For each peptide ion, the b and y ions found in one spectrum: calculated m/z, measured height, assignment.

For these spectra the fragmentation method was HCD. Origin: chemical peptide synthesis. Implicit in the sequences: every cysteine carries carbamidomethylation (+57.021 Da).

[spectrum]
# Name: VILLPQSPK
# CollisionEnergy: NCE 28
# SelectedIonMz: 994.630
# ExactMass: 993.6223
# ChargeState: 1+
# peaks
1. (213.160,0.08) <b2+>
2. (244.166,0.03) <y2+>
3. (326.244,0.20) <b3+>
4. (331.198,0.10) <y3+>
5. (439.328,0.05) <b4+>
6. (556.309,1.00) <y5+>
7. (664.439,0.02) <b6+>
8. (669.393,0.12) <y6+>
9. (751.471,0.07) <b7+>
10. (782.477,0.10) <y7+>
11. (895.561,0.01) <y8+>

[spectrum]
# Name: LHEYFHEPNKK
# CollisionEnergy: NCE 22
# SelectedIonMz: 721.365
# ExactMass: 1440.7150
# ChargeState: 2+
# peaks
1. (251.150,0.82) <b2+>
2. (380.193,0.39) <b3+>
3. (486.303,0.61) <y4+>
4. (543.256,0.20) <b4+>
5. (596.293,0.24) <y9++>
6. (615.346,0.21) <y5+>
7. (648.312,1.00) <b10++>
8. (664.823,0.59) <y10++>
9. (690.325,0.12) <b5+>
10. (752.405,0.23) <y6+>
11. (827.383,0.15) <b6+>
12. (899.473,0.14) <y7+>
13. (956.426,0.45) <b7+>
14. (1062.537,0.28) <y8+>
15. (1191.579,0.70) <y9+>

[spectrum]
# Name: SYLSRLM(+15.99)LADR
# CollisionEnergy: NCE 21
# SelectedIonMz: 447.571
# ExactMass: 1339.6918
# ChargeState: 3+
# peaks
1. (251.103,0.13) <b2+>
2. (445.747,0.01) <y7++>
3. (489.263,0.25) <y8++>
4. (545.805,1.00) <y9++>
5. (627.337,0.03) <y10++>